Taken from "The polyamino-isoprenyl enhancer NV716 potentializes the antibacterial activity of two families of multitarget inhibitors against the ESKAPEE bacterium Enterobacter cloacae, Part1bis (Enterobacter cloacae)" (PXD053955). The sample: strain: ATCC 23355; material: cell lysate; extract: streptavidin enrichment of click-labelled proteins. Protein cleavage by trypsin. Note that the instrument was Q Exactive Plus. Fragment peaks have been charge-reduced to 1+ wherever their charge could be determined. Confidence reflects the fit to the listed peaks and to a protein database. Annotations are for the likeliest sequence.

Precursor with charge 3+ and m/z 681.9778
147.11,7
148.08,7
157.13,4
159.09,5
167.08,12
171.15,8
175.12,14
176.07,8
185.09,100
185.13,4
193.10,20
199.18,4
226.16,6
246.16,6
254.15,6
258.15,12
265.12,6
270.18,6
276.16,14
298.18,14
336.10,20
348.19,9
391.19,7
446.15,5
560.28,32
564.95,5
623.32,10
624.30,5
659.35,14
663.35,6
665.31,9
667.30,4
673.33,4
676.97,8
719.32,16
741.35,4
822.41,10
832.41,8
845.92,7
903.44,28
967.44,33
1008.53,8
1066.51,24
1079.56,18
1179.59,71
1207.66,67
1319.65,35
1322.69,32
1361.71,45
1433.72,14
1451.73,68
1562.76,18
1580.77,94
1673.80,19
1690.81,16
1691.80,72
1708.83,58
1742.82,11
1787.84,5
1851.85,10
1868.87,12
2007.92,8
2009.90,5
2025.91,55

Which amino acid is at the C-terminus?
R, that is, arginine.

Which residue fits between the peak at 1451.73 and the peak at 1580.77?
The interval measures 129.04 and matches glutamate (E), residue mass 129.04.

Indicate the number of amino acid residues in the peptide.
The peptide has 16 residues.

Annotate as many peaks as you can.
[(148.08, "a1+"), (175.12, "y1+"), (176.07, "b1+"), (265.12, "YT internal"), (336.10, "b2+"), (446.15, "b3-H2O+"), (623.32, "y5+"), (845.92, "y14-H2O++"), (1008.53, "y8+"), (1079.56, "y9+"), (1207.66, "y10+"), (1322.69, "y11+"), (1433.72, "y12-H2O+"), (1451.73, "y12+"), (1562.76, "y13-H2O+"), (1580.77, "y13+"), (1690.81, "y14-H2O+"), (1691.80, "y14-NH3+"), (1708.83, "y14+"), (1851.85, "y15-NH3+"), (1868.87, "y15+")]

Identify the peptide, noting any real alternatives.
  (+27.99)-FC(+57.02)QEEDKATQRPYTSR	fairly confident, 85%

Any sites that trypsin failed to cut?
1 missed, following K7.

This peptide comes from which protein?
Fructose-1,6-bisphosphatase class 1 (fbp, A0ABD0BNW0), residues 223 to 238 (not unique: other genes encoding it, 1).

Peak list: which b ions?
b1 and b2.